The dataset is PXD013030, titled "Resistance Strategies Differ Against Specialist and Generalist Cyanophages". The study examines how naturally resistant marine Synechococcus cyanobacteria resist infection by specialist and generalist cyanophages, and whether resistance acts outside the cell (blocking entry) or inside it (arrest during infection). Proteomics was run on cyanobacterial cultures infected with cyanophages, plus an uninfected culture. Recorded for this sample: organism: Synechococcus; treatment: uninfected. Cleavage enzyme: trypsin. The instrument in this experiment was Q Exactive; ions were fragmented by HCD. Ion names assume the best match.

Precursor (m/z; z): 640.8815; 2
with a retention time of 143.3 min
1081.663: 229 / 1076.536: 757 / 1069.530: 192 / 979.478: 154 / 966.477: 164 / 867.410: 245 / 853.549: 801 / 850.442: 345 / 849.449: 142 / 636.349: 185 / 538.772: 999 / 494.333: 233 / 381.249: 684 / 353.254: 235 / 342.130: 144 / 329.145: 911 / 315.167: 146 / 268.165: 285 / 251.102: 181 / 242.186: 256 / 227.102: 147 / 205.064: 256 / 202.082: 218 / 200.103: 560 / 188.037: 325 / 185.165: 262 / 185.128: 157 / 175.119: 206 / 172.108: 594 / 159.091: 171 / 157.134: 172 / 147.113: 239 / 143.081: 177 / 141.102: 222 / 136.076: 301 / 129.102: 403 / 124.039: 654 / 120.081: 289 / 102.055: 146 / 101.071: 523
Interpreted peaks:
y1 +K: 147.113
y8: 853.549
y10 +EV: 1081.663
b2 +[Carbamidomethyl]-AA: 200.103
b3 +E: 329.145
y1-H2O: 129.102
a1: 101.071
a2: 172.108
immonium E: 102.055
Potential peptides: {"[Carbamidomethyl]-AAEVPIVVAINK": "35%"}
Measured neutral mass: 1279.748 Da